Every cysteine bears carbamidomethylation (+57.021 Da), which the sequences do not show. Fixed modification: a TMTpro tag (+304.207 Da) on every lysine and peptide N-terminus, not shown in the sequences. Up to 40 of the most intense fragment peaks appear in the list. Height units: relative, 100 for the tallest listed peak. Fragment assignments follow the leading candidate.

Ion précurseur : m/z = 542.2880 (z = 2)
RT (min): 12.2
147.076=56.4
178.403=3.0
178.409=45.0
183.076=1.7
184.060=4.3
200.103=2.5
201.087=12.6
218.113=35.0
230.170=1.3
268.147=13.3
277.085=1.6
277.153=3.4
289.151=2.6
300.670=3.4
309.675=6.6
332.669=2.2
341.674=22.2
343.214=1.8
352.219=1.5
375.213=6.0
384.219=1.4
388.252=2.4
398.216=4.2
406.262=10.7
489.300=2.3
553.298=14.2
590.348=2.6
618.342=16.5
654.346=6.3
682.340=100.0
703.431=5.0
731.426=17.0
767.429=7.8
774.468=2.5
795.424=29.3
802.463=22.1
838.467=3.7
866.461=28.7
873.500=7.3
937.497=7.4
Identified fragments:
y1+ +Q: 147.076
y2+ +A: 218.113
y3+ +A: 289.151
b1+ +T: 406.262
b2+ +M[Oxidation]: 553.298
b3+ +E: 682.340
b4+ +L: 795.424
b5+ +A: 866.461
b6+ +A: 937.497
y2-H2O+: 200.103
y2-NH3+: 201.087
b2-CH4SO+: 489.300
b3-CH4SO+: 618.342
b4-CH4SO+: 731.426
b5-CH4SO+: 802.463
b6-CH4SO+: 873.500
a3+: 654.346
a4+: 767.429
a5+: 838.467
internal M[Oxidation]E: 277.085
Candidate: TM[Oxidation]ELAAQ
Confidence: firm
Next best: none close
PTMs: oxidation on M2 | Molecular formula: C39[13C]7H79N9[15N]2O16S | Monoisotopic mass: 1082.5603 Da | Bonds covered: 6 of 6 | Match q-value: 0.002 | Source protein: Charged multivesicular body protein 4a (CHMP4A, Q9BY43) | Residues: 105-111 | Precursor neutral mass: 1082.561 Da

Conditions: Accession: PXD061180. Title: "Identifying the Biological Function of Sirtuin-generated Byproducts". The sample under study is from Homo sapiens. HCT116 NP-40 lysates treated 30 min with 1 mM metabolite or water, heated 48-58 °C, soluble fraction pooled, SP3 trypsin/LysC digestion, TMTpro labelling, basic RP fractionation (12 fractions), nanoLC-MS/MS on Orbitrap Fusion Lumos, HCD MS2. Conditions of this sample: strain: HCT116; material: cell lysate; extract: soluble fraction after 48-58 °C heat gradient; multiplexed treatments: water control, O-acetyl-ADP-ribose, ADP-ribose, nicotinamide, NAD, AMP (1 mM each). Protease: trypsin. Fragmentation was carried out by HCD, with Orbitrap Fusion Lumos as the instrument.